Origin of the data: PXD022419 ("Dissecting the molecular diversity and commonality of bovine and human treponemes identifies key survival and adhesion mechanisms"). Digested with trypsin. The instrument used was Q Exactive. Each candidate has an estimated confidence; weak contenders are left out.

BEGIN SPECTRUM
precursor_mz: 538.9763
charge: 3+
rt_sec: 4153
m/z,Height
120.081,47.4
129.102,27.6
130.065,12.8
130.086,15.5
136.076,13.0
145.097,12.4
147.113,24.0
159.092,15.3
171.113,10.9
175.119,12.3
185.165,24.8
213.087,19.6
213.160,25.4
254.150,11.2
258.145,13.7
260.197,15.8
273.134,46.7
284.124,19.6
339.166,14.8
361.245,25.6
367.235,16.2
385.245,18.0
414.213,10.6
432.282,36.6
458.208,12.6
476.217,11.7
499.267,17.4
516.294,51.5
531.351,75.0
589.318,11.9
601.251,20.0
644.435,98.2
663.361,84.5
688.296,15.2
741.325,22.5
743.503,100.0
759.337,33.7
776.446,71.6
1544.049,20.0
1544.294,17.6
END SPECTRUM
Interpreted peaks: 147.113 (y_1 +K), 260.197 (y_2 +I), 361.245 (y_3 +T), 432.282 (y_4 +A), 531.351 (y_5 +V), 644.435 (y_6 +I), 743.503 (y_7 +V), 476.217 (b_5), 688.296 (b_7 +PD), 759.337 (b_8 +A), 129.102 (y_1-H2O), 130.086 (y_1-NH3), 458.208 (b_5-H2O), 741.325 (b_8-H2O), 171.113 (internal GL), 185.165 (internal IV-CO), 213.087 (internal PD), 213.160 (internal IV), 258.145 (internal SGL), 284.124 (internal PDA), 385.245 (internal IVAT)
Rank 1: MSGLSPDAIVIVATIK
Confidence: 99%
Mods: none
Calculated mass: 1613.9062 Da
Backbone bonds with an ion: 10 of 15
From protein: Formate--tetrahydrofolate ligase (fhs, A0A0B7GWW1)
Neutral mass: 1613.907 Da